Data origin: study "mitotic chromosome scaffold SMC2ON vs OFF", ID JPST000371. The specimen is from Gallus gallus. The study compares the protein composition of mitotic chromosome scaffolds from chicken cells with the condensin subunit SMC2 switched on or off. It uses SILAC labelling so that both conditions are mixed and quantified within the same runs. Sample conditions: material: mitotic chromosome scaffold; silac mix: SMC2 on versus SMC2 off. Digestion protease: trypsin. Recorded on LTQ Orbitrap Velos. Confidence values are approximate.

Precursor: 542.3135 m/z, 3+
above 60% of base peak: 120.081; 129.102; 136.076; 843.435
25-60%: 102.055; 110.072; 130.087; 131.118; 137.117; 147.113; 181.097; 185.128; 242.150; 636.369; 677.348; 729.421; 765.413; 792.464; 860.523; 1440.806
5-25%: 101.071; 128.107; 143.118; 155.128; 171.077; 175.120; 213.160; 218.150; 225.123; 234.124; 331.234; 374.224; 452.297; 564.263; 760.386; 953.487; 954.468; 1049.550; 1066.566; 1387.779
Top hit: AR[Label:13C(6)15N(4)]VEVAELPALR[Label:13C(6)15N(4)]DR[Label:13C(6)15N(4)]
Confidence in the match: 55%
Neutral mass: 1623.919 Da
Peak assignments:
765.413 b7
860.523 y7
185.128 y1
729.421 y6-H2O
1440.806 b13
636.369 b6
102.055 imm(E)
1387.779 y12
374.224 y6 2+
225.123 b4-NH3 2+